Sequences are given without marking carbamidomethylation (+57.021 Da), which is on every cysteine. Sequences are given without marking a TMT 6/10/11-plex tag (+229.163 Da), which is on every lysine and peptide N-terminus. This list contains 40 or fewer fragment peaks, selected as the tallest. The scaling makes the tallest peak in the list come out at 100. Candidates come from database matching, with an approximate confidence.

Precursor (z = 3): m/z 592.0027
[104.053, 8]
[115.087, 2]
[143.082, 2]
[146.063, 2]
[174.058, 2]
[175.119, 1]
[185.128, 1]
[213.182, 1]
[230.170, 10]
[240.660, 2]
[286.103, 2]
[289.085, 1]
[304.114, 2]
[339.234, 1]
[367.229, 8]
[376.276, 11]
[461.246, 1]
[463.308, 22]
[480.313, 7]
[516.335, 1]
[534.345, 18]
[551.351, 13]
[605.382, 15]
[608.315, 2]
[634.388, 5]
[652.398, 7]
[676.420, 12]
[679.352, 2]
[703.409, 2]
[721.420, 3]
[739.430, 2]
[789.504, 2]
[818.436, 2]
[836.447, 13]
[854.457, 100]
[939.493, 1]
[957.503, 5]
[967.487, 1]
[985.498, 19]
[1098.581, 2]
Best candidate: HLATSDMLAAASK
Est. probability: 0.99
Modifications: only the fixed ones | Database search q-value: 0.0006 | Source protein: Endoplasmic reticulum metallopeptidase 1 (ERMP1, Q7Z2K6) | Location: 381-393 | Species: Homo sapiens
Fragment annotation: 854.457 -> b6+, 463.308 -> y2+, 985.498 -> b7+, 534.345 -> y3+, 605.382 -> y4+, 551.351 -> b3+, 836.447 -> b6-H2O+, 676.420 -> y5+, 376.276 -> y1+, 230.170 -> cleaved tag, 104.053 -> imm(M), 367.229 -> b1+, 652.398 -> b4+, 480.313 -> b2+, 957.503 -> a7+, 634.388 -> b4-H2O+, 721.420 -> b5-H2O+, 143.082 -> AA internal, 1098.581 -> b8+, 304.114 -> TSD internal, 115.087 -> AA-CO internal, 739.430 -> b5+, 286.103 -> TSD-H2O internal, 240.660 -> b2++, 789.504 -> y6+, 185.128 -> LA internal, 967.487 -> b7-H2O+, 516.335 -> y3-H2O+, 339.234 -> a1+

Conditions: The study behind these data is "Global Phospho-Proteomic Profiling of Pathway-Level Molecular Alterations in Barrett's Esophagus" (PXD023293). Sample species: Homo sapiens. Conditions of this sample: material: esophageal biopsy; multiplexed: Barrett's esophagus, paired adjacent normal and non-Barrett's control biopsies. Proteolysis was carried out with trypsin. Mass spectrometer: Q Exactive HF-X. Multiply charged fragments may be listed at their singly charged m/z, since the data were charge-deconvoluted.